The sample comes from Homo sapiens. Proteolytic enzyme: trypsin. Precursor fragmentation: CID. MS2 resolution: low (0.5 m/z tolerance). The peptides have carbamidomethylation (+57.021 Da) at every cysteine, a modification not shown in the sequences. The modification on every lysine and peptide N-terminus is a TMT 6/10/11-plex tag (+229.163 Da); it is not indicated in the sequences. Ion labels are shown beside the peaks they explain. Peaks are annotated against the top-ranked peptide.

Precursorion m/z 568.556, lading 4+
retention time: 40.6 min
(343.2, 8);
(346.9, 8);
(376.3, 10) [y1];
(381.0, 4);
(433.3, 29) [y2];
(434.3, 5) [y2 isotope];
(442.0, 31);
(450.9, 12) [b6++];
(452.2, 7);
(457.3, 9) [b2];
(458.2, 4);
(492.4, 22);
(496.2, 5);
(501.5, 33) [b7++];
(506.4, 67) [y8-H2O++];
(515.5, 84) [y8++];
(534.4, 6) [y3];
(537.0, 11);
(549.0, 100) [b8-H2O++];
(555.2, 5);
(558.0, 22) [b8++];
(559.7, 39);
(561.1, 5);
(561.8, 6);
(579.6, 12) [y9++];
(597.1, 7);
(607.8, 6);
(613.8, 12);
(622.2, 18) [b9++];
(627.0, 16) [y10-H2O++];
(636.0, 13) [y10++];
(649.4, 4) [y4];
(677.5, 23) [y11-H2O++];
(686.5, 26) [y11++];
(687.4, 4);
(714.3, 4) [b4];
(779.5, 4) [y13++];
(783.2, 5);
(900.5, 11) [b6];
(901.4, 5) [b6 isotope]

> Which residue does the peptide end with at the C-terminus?
Lysine, i.e. K.

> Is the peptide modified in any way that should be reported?
None to report.

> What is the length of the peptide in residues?
17 residues long.

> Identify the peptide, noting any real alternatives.
1. NLPCSVTLQPGPEDTGK, near certain, 99%

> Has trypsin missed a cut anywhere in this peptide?
None were missed.

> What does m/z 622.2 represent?
The annotation at m/z 622.2 is b9++, which stands for the first 9 residues (NLPCSVTLQ), charge 2+.

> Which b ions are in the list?
b2, b4, b6, b7, b8 and b9.